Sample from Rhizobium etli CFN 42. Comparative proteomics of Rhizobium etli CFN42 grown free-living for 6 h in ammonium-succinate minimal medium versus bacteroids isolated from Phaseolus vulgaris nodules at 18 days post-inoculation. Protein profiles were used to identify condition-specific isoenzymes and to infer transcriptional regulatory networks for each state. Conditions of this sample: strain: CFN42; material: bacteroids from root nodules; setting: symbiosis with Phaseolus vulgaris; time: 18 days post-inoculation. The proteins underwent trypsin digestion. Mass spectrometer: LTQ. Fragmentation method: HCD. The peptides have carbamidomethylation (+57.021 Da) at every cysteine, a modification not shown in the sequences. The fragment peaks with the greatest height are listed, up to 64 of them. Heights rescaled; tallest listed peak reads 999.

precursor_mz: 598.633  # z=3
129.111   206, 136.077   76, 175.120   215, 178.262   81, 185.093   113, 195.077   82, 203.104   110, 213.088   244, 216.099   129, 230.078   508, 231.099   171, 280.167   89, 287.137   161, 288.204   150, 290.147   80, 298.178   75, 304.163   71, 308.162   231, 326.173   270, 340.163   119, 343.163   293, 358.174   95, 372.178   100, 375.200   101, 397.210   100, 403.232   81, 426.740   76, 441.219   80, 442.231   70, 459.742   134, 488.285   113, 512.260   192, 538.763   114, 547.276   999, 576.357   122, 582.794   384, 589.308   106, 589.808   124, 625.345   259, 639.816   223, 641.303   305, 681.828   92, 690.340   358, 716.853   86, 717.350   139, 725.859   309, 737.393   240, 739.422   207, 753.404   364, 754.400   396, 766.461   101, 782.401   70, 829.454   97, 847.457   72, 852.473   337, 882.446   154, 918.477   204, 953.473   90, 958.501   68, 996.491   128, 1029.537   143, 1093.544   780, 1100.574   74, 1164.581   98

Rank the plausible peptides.
ETIATNAPNQIEHAER (confidence 99%)

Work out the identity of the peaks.
175.120: y1
203.104: a2
213.088: b2-H2O
216.099: int. TN
231.099: b2
287.137: y2-NH3
304.163: y2
326.173: b3-H2O
340.163: int. PNQ
358.174: y3-NH3
375.200: y3
397.210: b4-H2O
512.260: y4
538.763: y9-NH3²⁺
547.276: y9²⁺
582.794: y10²⁺
639.816: y11²⁺
641.303: y5
681.828: y12-NH3²⁺
690.340: y12²⁺
716.853: y13-H2O²⁺
717.350: y13-NH3²⁺
725.859: y13²⁺
782.401: y14²⁺
882.446: y7
996.491: y8
1093.544: y9
1164.581: y10
Probably co-isolated: DNIVQHAELR/2 at m/z 597.82, with b2 230.078, y2 288.204, b3 343.163, b4 442.231, y4 488.285, y5 625.345, y6 753.404, y7 852.473